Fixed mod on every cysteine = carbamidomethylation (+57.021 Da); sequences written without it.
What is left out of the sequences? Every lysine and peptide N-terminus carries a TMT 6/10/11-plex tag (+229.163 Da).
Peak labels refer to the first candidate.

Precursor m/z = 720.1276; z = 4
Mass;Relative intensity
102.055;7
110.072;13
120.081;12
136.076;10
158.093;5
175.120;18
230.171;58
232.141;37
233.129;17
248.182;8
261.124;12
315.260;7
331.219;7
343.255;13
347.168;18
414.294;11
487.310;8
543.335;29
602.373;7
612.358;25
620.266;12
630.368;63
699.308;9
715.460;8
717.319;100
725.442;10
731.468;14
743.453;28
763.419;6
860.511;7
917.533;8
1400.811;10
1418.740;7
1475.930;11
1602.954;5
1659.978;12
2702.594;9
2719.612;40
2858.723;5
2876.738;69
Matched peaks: 175.120 -> y1 +R, 232.141 -> y2 +G, 347.168 -> y3 +D, 620.266 -> y6 +GTD, 717.319 -> y7 +P, 343.255 -> b1 +I, 414.294 -> b2 +A, 543.335 -> b3 +E, 630.368 -> b4 +S, 743.453 -> b5 +I, 1602.954 -> b10, 1659.978 -> b11 +G, 158.093 -> y1-NH3, 699.308 -> y7-H2O, 612.358 -> b4-H2O, 725.442 -> b5-H2O, 315.260 -> a1, 602.373 -> a4, 715.460 -> a5, 233.129 -> int(PY-CO), 261.124 -> int(PY), 487.310 -> int(KE), 731.468 -> int(PYLK), 860.511 -> int(PYLKE), 917.533 -> int(PYLKEG), 102.055 -> imm. E, 136.076 -> imm. Y, 230.171 -> cleaved tag
Proposed peptide: IAESIPYLKEGIESGDPGTDDGR (prob. 99%)
Modifications: only the fixed ones; Calculated monoisotopic mass: 2876.4809 Da; Mass error: +0.1 ppm; Explained intensity: 74%; Backbone bonds with an ion: 12 of 22; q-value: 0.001; Protein's organism: Homo sapiens; Precursor neutral mass: 2876.481 Da

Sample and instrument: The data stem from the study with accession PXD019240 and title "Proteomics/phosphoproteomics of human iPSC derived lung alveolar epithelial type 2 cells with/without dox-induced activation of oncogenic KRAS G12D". Sample origin: Homo sapiens. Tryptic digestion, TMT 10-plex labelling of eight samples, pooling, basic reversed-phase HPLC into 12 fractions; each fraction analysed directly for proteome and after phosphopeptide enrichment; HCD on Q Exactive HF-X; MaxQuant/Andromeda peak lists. Experimental condition: strain: iPSC line with NKX2-1 GFP and SFTPC tdTomato reporters; material: iPSC-derived alveolar epithelial type 2 cells; genotype: doxycycline-inducible KRAS G12D in AAVS1; extract: whole proteome; tmt mix: doxycycline vs vehicle. The peptides come from proteins digested with trypsin. Measured on Q Exactive HF-X. Peaks come from MaxQuant's processed lists, in which most multiply charged fragments are given as 1+.